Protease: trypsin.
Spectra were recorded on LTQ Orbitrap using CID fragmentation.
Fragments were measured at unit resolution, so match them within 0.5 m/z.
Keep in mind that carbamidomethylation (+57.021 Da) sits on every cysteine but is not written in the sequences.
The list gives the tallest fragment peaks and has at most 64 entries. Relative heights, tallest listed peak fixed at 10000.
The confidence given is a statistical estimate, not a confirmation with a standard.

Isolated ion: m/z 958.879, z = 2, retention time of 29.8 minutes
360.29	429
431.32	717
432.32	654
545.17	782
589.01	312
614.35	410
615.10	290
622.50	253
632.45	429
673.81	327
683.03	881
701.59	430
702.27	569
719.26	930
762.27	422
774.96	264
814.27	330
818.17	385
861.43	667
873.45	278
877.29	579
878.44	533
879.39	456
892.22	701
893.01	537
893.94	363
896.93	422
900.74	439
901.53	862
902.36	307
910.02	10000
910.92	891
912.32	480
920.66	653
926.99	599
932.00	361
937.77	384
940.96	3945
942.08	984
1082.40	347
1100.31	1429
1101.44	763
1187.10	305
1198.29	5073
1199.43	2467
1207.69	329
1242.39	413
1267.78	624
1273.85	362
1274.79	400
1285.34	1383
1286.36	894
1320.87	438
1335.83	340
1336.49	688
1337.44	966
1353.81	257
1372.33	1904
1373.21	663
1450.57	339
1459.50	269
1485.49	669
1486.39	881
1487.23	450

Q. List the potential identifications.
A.
#1 SSQELSSPGS[+79.9663]DSEDAGGAR: 98%

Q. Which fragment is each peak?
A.
  360.29 y4+
  431.32 y5+
  762.27 y8+
  877.29 y9+
  1198.29 y12+
  1285.34 y13+
  1372.33 y14+
  1485.49 y15+
  545.17 b5+
  719.26 b7+
  873.45 b9+
  1242.39 b12+
  1486.39 b14+
  1100.31 y12-H3PO4+
  614.35 b6-H2O+
  615.10 b6-NH3+
  702.27 b7-NH3+
  1459.50 b15-H3PO4+
  910.02 precursor-H3PO4++
  1199.43 y12+ M+1
  1286.36 y13+ M+1
  1373.21 y14+ M+1
  1487.23 b14+ M+1